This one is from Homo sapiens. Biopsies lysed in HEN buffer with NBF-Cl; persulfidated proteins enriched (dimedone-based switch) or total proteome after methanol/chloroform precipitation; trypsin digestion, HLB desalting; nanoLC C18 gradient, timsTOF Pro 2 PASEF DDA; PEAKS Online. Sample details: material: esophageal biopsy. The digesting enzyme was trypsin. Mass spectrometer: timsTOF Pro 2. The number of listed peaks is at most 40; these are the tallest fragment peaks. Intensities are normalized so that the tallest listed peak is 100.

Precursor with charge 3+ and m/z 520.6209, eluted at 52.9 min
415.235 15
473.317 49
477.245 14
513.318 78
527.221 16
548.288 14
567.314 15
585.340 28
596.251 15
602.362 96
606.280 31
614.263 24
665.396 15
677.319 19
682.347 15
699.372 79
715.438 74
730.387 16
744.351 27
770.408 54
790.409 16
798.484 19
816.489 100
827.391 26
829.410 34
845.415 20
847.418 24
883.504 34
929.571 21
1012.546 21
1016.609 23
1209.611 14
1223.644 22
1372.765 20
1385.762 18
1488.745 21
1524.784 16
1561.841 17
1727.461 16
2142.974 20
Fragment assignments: 473.317 -> y4 | 602.362 -> y5 +E | 715.438 -> y6 +L | 816.489 -> y7 +T | 929.571 -> y8 +L | 1016.609 -> y9 +S | 845.415 -> b7 | 1385.762 -> b12 | 585.340 -> y5-NH3 | 798.484 -> y7-H2O | 527.221 -> b4-NH3 | 614.263 -> b5-NH3 | 827.391 -> b7-H2O
Call: WDKNSLTLEAVKR, 99%
PTMs: none
Monoisotopic mass: 1558.8467 Da
From protein: Phosphopentomutase (PGM2, Q96G03)
Position in protein: 25-37
Order not fixed by the main ion series: W1-N4, A10-K12
Another precursor seems to contribute: APLEHELAGEPQLR (3+, m/z 520.61): 677.319 -> b6 | 699.372 -> y6 | 770.408 -> y7 | 790.409 -> b7 | 1012.546 -> y9